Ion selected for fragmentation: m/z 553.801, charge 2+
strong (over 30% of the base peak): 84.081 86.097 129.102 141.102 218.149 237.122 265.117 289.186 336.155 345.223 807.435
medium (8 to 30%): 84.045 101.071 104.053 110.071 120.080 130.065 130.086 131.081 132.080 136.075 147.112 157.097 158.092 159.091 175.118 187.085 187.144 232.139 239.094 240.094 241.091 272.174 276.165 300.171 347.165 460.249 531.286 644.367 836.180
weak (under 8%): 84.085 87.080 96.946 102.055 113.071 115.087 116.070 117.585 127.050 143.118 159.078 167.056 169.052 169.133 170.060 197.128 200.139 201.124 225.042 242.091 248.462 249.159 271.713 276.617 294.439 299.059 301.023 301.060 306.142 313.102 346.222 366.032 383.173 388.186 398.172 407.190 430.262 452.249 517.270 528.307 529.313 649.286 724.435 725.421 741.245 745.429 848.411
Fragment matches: 86.097 = Imm-L/I, 345.223 = y3, 807.435 = y7, 300.171 = b2, 272.174 = a2, 136.075 = Imm-Y, 175.118 = y1, 159.091 = Imm-W, 644.367 = y6, 531.286 = y5, 158.092 = y1-NH3, 460.249 = y4
Likeliest peptide: LWYLADGIR
ID confidence: near certain
Formula: C53H79N13O13; Calculated mass: 1105.5920 Da; Explained intensity: 31%; Backbone bonds with an ion: 6 of 8; From protein: Carbamoyl phosphate synthase large chain (carB, A0A0K2GFT3); Protein's organism: Nitrospira moscoviensis; Order not fixed by the main ion series: L1-W2, G7-I8

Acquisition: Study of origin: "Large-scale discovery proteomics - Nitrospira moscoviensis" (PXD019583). The biological material was derived from Nitrospira moscoviensis. Sample details: run type: fraction series; strain: M-1; genome: NZ_CP011801.1; material: cells; medium: NOB mineral salts medium with nitrite; setting: membrane bioreactor, steady state; extract: soluble protein fraction, high pH reversed-phase fractionated; fraction: high pH fraction 8. The proteins underwent trypsin digestion. Note that the instrument was Q Exactive.